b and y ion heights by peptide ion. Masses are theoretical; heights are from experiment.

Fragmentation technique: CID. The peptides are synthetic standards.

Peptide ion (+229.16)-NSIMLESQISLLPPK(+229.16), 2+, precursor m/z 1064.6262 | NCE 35
[
376.276=35 y(1)+
431.245=2 b(2)+
473.328=12 y(2)+
544.329=5 b(3)+
570.381=100 y(3)+
675.370=7 b(4)+
683.465=15 y(4)+
788.454=8 b(5)+
796.549=3 y(5)+
883.581=10 y(6)+
917.496=15 b(6)+
996.665=5 y(7)+
1004.528=6 b(7)+
1124.724=2 y(8)+
1132.587=8 b(8)+
1211.756=5 y(9)+
1245.671=22 b(9)+
1332.703=9 b(10)+
1340.799=3 y(10)+
1445.787=16 b(11)+
1453.883=2 y(11)+
1558.871=84 b(12)+
1584.923=2 y(12)+
]

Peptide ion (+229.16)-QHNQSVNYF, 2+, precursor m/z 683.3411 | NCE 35
[
329.150=4 y(2)+
358.229=2 b(1)+
369.198=5 b(4)++
412.714=4 b(5)++
443.193=4 y(3)+
462.248=6 b(6)++
495.288=5 b(2)+
504.730=2 y(8)++
519.270=65 b(7)++
542.261=2 y(4)+
600.802=100 b(8)++
609.331=16 b(3)+
629.293=7 y(5)+
737.389=10 b(4)+
757.352=1 y(6)+
824.421=4 b(5)+
871.394=2 y(7)+
923.490=27 b(6)+
1008.453=1 y(8)+
1037.533=4 b(7)+
]

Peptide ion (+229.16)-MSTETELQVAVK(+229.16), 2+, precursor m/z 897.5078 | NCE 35
[
361.211=19 b(1)+
376.276=100 y(1)+
448.243=12 b(2)+
475.344=49 y(2)+
508.321=3 y(7)++
546.381=90 y(3)+
549.290=15 b(3)+
558.845=21 y(8)++
623.366=3 y(9)++
645.450=59 y(4)+
673.890=3 y(10)++
678.333=58 b(4)+
717.406=4 y(11)++
773.508=36 y(5)+
779.381=37 b(5)+
886.592=45 y(6)+
908.423=64 b(6)+
1015.635=25 y(7)+
1021.507=64 b(7)+
1116.683=42 y(8)+
1149.566=78 b(8)+
1245.725=19 y(9)+
1248.634=56 b(9)+
1319.671=52 b(10)+
1346.773=15 y(10)+
1418.740=42 b(11)+
1433.805=36 y(11)+
]

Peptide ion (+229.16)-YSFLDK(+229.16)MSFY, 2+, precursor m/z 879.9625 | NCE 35
[
393.234=13 b(1)+
452.744=3 y(5)++
480.266=10 b(2)+
547.222=1 y(4)+
566.799=1 y(7)++
606.855=32 b(6)++
627.334=15 b(3)+
672.375=26 b(7)++
683.849=1 y(9)++
715.891=47 b(8)++
740.418=15 b(4)+
789.426=54 b(9)++
855.445=100 b(5)+
904.480=83 y(5)+
1019.507=17 y(6)+
1132.591=12 y(7)+
1212.703=2 b(6)+
1279.659=10 y(8)+
1343.743=2 b(7)+
1366.691=25 y(9)+
1430.775=1 b(8)+
]

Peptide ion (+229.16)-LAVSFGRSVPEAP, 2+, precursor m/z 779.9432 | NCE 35
[
316.150=5 y(3)+
343.254=65 b(1)+
378.206=3 y(7)++
413.203=5 y(4)+
414.291=95 b(2)+
480.795=32 b(7)++
512.271=22 y(5)+
513.360=73 b(3)+
523.767=3 y(10)++
524.311=41 b(8)++
573.301=8 y(11)++
599.304=8 y(6)+
600.392=43 b(4)+
608.820=8 y(12)++
622.372=8 b(10)++
686.893=5 b(11)++
722.411=38 b(12)++
747.460=65 b(5)+
755.405=8 y(7)+
804.482=14 b(6)+
812.426=30 y(8)+
959.495=30 y(9)+
960.583=43 b(7)+
1046.526=95 y(10)+
1047.615=100 b(8)+
1145.595=59 y(11)+
1146.683=51 b(9)+
1216.632=100 y(12)+
]